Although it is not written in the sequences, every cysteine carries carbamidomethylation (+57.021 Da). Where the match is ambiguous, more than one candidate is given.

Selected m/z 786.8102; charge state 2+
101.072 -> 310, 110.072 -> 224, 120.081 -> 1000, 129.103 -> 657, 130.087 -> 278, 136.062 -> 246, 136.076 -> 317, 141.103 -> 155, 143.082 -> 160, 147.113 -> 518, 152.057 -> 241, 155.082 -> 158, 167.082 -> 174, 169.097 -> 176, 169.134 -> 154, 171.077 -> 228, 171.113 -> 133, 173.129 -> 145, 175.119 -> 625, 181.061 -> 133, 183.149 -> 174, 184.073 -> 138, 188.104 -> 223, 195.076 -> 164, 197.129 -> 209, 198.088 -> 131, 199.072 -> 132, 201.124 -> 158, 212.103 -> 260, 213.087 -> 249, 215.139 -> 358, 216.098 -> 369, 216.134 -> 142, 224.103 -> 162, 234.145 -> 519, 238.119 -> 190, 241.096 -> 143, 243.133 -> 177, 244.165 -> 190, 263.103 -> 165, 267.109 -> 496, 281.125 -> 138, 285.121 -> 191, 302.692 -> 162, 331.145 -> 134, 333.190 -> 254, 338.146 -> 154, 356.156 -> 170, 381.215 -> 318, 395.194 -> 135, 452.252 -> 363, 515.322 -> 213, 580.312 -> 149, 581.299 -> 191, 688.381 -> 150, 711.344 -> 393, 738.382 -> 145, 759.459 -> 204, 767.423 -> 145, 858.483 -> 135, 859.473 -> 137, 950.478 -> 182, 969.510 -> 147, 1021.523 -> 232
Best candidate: NTS(ph)AAS(ph)GIMQAFSK (0.98)
Mods: phosphorylation on S3 and phosphorylation on S6
Theoretical neutral mass: 1571.6092 Da
Mass error: -2.1 ppm
Explained intensity: 42%
Bond coverage: 7 of 13
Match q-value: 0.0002
Protein: DNA polymerase delta subunit 3 (NCU07998, Q7SAP2)
Residues: 240-253
Neutral mass: 1571.606 Da
Stretches of unproven order: N1-T2, S3-I8
Interpreted peaks: {"101.07": "Imm-Q", "120.08": "Imm-F", "129.10": "y(1)-H2O", "130.09": "y(1)-NH3", "147.11": "y(1)", "188.10": "a(2)", "198.09": "b(2)-H2O", "199.07": "b(2)-NH3", "216.10": "b(2)", "216.13": "y(2)-H2O", "234.15": "y(2)", "285.12": "b(3)-H3PO4", "331.15": "int(MQA)", "356.16": "b(4)-H3PO4", "381.22": "y(3)", "452.25": "y(4)", "580.31": "y(5)", "711.34": "y(6)", "950.48": "y(9)-H3PO4", "1021.52": "y(10)-H3PO4"}

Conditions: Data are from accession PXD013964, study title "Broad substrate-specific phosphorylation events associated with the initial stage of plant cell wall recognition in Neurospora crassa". Sample species: Neurospora crassa. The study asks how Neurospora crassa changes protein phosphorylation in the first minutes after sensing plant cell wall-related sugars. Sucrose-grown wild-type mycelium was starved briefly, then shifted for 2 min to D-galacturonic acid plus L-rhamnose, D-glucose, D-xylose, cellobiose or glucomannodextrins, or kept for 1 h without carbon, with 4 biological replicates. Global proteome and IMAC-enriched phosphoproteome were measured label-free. Recorded for this sample: strain: FGSC 2489; genotype: wild type; medium: Vogel's salts, pre-grown on 2% sucrose; treatment: glucomannodextrins; dose: 2 mM; time: 2 minute; extract: IMAC phosphopeptide enrichment. Protein cleavage by trypsin. MS/MS acquired on Q Exactive.